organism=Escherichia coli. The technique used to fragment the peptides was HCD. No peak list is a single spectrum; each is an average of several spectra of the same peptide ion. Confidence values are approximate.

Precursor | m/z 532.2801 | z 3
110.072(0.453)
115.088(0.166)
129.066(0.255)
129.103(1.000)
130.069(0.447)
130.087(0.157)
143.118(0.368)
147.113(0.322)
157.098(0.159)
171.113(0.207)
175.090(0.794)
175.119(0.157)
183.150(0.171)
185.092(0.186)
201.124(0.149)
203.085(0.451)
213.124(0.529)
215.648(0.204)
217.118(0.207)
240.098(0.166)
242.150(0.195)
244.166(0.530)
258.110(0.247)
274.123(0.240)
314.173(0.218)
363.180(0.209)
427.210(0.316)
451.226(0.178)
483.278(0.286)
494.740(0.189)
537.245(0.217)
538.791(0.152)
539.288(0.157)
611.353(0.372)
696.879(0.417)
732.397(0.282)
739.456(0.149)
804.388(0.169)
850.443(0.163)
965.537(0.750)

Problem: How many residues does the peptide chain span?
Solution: Its length is 15 residues.

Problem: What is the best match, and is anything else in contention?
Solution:
* MAAVEQPEKPAAQPK: 0.99

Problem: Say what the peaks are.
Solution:
y1-H2O 129.10
y1-NH3 130.09
internal AV-CO 143.12
y1 147.11
internal AV 171.11
a2 175.09
b2 203.09
internal EQ-H2O 240.10
internal AAV 242.15
y2 244.17
internal EQ 258.11
b3 274.12
y9^2+ 483.28
y10-NH3^2+ 538.79
y10-NH3^2+ isotope 539.29
y6 611.35
y13^2+ 696.88
y14^2+ 732.40
y9 965.54

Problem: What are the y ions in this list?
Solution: y1, y2, y6, y9, y13 and y14.

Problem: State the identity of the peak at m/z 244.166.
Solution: That's y2 at m/z 244.166, in other words the last 2 residues (PK), charge 1+.

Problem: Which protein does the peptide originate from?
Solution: Small ribosomal subunit protein uS3 (rpsC, P0A7V3), residues 211 to 225.

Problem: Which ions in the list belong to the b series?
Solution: b2 and b3.